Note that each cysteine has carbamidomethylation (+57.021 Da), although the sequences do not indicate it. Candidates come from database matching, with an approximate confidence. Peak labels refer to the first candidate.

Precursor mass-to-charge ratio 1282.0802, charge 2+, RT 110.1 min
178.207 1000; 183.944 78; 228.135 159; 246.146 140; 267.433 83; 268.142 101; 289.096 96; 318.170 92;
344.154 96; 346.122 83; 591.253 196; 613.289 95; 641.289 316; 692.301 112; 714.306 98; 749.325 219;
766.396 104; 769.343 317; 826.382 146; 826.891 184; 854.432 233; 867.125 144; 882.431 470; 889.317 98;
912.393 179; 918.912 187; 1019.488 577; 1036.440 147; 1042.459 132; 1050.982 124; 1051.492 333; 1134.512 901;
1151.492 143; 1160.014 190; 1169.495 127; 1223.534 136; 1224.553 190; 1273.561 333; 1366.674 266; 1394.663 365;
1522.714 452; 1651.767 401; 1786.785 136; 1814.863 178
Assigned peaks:
b10	1134.512
b9	1019.488
b8	882.431
b13	1522.714
b14	1651.767
b12	1394.663
precursor-NH3²⁺	1273.561
b7	769.343
b6	641.289
a12	1366.674
a8	854.432
y7	749.325
y5	591.253
b14²⁺ iso1	826.891
y8	912.393
b15	1814.863
y2-H2O	228.135
b14²⁺	826.382
y10-H2O	1151.492
y2	246.146
b21²⁺	1223.534
b18-NH3²⁺	1042.459
y10	1169.495
b18²⁺	1050.982
y6	692.301
b2	268.142
int CQ	289.096
a6	613.289
Ranking:
  [-17.0265]-QRAACAQLHDFLQEYGTQGCQV | 99%
PTMs: cyclisation to pyroglutamate on the N-terminus
Molecular formula: C108H163N33O36S2
Bond coverage: 15 of 21
Observed mass: 2562.146 Da

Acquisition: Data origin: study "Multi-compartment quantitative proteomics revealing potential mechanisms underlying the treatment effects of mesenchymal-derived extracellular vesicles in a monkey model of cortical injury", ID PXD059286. Species: Macaca mulatta. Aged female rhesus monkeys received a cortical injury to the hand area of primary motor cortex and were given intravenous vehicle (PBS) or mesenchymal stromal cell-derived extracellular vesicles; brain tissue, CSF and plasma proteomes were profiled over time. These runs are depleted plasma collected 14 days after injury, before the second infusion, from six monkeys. Recorded for this sample: material: depleted plasma; health: cortical injury of primary motor cortex; time: 14 days after injury (before second infusion). Proteolysis was carried out with trypsin. Which instrument and fragmentation? Orbitrap Fusion Lumos and HCD.